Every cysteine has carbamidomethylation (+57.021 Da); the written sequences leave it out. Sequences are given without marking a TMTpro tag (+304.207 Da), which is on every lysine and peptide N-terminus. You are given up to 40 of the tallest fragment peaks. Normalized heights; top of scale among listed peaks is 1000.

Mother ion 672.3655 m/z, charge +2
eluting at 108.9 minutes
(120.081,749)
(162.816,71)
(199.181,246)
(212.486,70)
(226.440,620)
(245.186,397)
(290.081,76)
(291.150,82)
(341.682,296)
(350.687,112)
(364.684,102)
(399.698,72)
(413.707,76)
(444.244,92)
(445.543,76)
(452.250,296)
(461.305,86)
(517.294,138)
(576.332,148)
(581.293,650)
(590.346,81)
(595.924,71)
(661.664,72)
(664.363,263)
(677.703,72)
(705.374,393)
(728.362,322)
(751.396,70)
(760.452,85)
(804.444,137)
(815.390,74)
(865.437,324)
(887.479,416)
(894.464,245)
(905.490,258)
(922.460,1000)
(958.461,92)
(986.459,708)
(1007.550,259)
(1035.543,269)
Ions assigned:
ion	m/z
b7-CH4SO	922.460
immonium F	120.081
b7	986.459
b2	581.293
y2	245.186
b6-CH4SO	865.437
b3	728.362
b1	452.250
b8-CH4SO	1035.543
b3-CH4SO	664.363
b2-CH4SO	517.294
a7	958.461
b4	815.390
b4-CH4SO	751.396
Candidates: {"M[+15.9949]EFSGGGLLL": 0.99}
Formula: C54[13C]7H99N11[15N]2O18S; Calculated monoisotopic mass: 1342.7127 Da; Explained intensity: 55%; Neutral mass: 1342.716 Da; Stretches of unproven order: none

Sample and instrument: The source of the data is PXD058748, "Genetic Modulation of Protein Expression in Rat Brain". Species sampled: Rattus norvegicus. Sample details: material: whole brain. Cleaved with trypsin. The instrument was Orbitrap Fusion, and the fragmentation method was HCD.